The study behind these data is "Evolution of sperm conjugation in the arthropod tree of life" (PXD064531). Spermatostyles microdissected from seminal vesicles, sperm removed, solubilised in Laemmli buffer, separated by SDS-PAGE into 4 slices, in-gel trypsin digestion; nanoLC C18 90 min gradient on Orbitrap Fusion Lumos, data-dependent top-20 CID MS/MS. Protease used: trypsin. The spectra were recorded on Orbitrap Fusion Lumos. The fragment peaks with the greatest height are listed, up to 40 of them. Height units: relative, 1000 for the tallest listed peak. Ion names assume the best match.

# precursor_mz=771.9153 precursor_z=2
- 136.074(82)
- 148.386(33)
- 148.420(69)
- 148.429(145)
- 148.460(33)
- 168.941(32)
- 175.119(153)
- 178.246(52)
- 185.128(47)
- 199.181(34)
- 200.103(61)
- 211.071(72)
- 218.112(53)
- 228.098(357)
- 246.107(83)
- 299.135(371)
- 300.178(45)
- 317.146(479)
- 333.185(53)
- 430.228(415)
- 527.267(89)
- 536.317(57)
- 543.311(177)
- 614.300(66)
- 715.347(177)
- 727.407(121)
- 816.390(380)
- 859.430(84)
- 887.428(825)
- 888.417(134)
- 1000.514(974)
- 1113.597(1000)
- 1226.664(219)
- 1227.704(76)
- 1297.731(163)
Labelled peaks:
175.119  y1
333.185  y3
527.267  y5
614.300  y6
715.347  y7
816.390  y8
887.428  y9
1000.514  y10
1113.597  y11
1297.731  y13
246.107  b2
317.146  b3
430.228  b4
543.311  b5
228.098  b2-18
299.135  b3-18
218.112  a2
185.128  int. AI
ID: [Carbamidomethyl]-STAILLATTSGHSAR
Match confidence: moderate
Measured neutral mass: 1541.816 Da